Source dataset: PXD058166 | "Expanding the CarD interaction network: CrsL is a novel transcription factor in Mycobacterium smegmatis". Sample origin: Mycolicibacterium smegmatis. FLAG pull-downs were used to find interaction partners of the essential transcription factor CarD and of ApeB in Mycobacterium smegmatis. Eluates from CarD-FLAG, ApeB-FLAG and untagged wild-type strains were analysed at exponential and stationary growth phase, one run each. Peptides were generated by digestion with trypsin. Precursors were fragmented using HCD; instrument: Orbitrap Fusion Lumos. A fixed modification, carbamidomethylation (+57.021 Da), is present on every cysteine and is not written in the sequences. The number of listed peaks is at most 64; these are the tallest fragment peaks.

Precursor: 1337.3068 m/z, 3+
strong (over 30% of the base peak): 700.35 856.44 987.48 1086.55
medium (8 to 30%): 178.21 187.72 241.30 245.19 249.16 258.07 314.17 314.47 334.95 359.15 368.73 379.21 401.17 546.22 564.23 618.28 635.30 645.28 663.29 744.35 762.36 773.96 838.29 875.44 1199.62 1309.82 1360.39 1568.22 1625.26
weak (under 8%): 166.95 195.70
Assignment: YLGDDVVLPDSLTATNDFSEAAACADVIVMGVPSHGFR (0.90)
Molecular formula: C175H269N45O59S2
Mass error: +2.8 ppm
Matched intensity: 73%
Bonds covered: 10 of 37
Protein: Glycerol-3-phosphate dehydrogenase [NAD(P)+] (gpsA, A0QRJ6)
Position in protein: 54-91
Species: Mycolicibacterium smegmatis
Observed mass: 4008.899 Da
Identified fragments: {"a2": 249.16, "internal DVV": 314.17, "internal SEAA": 359.15, "y3": 379.21, "internal LGDD": 401.17, "b5-H2O": 546.22, "b5": 564.23, "a6": 635.30, "b6-H2O": 645.28, "b6": 663.29, "y6": 700.35, "b7-H2O": 744.35, "b7": 762.36, "y8": 856.44, "b8": 875.44, "y9": 987.48, "y10": 1086.55, "y11": 1199.62, "y30²⁺": 1568.22}